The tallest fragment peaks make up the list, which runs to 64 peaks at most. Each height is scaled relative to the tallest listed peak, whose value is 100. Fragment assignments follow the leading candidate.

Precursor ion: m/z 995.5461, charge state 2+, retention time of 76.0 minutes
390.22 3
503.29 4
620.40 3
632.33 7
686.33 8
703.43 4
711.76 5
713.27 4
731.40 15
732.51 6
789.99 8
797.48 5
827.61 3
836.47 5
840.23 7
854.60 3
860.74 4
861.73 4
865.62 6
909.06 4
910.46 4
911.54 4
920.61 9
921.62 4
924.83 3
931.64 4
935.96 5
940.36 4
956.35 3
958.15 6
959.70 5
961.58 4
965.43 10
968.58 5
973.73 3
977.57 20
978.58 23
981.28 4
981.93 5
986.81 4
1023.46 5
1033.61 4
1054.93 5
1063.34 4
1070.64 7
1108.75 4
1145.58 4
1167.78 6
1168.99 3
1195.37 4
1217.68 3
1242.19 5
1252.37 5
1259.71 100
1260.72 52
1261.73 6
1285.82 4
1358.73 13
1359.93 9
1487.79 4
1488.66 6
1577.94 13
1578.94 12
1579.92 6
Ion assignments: 920.61: y8; 1033.61: y9; 1259.71: y11; 1358.73: y12; 1487.79: y13; 865.62: y15^2; 390.22: b3; 503.29: b4; 632.33: b5; 731.40: b6; 1070.64: b9; 1217.68: b10; 1145.58: y10-NH3; 703.43: a6; 732.51: b6 iso1; 921.62: y8 iso1; 1260.72: y11 iso1; 1359.93: y12 iso1
Assignment: LFELEVPEIFEGIVEVK
Posterior probability: 0.99
Modifications: none | Explained intensity: 49% | Cleavages seen: 8 of 16 | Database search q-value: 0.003 | Residues the ladder does not order: L1-F2, P7-E8, E11-K17

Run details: Sample conditions: run type: fraction series; organism: Methanosaeta and Candidatus Velamenicoccus archaeovorus (enrichment culture); material: cells; medium: methanogenic medium with limonene as carbon source; extract: 10 000 S pellet (10kS cells); fraction: gel slice 01. enzyme=trypsin. Mass spectrometer: LTQ Orbitrap Velos. Fragmentation method: CID. Fragments were measured at unit resolution, so match them within 0.5 m/z.